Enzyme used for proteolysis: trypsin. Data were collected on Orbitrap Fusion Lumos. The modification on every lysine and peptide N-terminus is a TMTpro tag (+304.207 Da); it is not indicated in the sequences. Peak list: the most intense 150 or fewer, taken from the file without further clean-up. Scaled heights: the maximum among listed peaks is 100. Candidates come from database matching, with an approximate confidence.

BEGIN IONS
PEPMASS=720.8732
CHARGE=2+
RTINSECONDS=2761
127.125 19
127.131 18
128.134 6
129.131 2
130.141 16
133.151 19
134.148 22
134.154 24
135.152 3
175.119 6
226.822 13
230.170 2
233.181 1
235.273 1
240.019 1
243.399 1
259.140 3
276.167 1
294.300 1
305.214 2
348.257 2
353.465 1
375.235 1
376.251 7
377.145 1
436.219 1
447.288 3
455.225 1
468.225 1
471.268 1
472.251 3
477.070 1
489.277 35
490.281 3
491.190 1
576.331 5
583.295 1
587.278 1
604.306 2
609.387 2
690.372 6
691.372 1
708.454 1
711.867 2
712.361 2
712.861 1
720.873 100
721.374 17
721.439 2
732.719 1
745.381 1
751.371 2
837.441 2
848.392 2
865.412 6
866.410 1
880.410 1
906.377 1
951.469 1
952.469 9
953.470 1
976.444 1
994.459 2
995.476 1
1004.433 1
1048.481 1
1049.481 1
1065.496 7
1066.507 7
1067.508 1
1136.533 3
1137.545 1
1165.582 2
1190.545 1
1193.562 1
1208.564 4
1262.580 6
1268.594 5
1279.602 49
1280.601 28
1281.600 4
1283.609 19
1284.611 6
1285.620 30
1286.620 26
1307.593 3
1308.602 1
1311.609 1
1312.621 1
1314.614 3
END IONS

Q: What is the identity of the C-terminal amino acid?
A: Arginine [R].

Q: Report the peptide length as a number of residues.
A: 10 residues long.

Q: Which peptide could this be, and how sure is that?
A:
#1 AAENFDNVTR, 99%

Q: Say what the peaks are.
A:
m/z 720.873: precursor(2+)
m/z 489.277: y4
m/z 134.154: reporter ion
m/z 134.148: reporter ion
m/z 127.125: reporter ion
m/z 133.151: reporter ion
m/z 127.131: reporter ion
m/z 721.374: precursor(2+) 13C
m/z 130.141: reporter ion
m/z 952.469: b6
m/z 376.251: b1
m/z 1065.496: y9
m/z 1066.507: y9 13C
m/z 690.372: b4
m/z 128.134: reporter ion
m/z 865.412: y7
m/z 175.119: y1
m/z 576.331: b3
m/z 259.140: y2-NH3
m/z 472.251: y4-NH3
m/z 447.288: b2
m/z 135.152: reporter ion
m/z 490.281: y4 13C
m/z 837.441: b5
m/z 348.257: a1
m/z 751.371: y6
m/z 712.361: precursor-NH3(2+)
m/z 305.214: whole tag
m/z 848.392: y7-NH3
m/z 129.131: reporter ion
m/z 994.459: y8
m/z 711.867: precursor-H2O(2+)
m/z 1165.582: b8
m/z 604.306: y5
m/z 276.167: y2
m/z 377.145: int(NFD)
m/z 976.444: y8-H2O
m/z 375.235: y3
m/z 953.470: b6 13C
m/z 1067.508: y9 13C2
m/z 866.410: y7 13C
m/z 1049.481: b7-NH3
m/z 691.372: b4 13C
m/z 587.278: y5-NH3
m/z 712.861: precursor-NH3(2+) 13C
m/z 491.190: int(NFDN)
m/z 471.268: y4-H2O

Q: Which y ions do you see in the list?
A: y1, y2, y3, y4, y5, y6, y7, y8 and y9.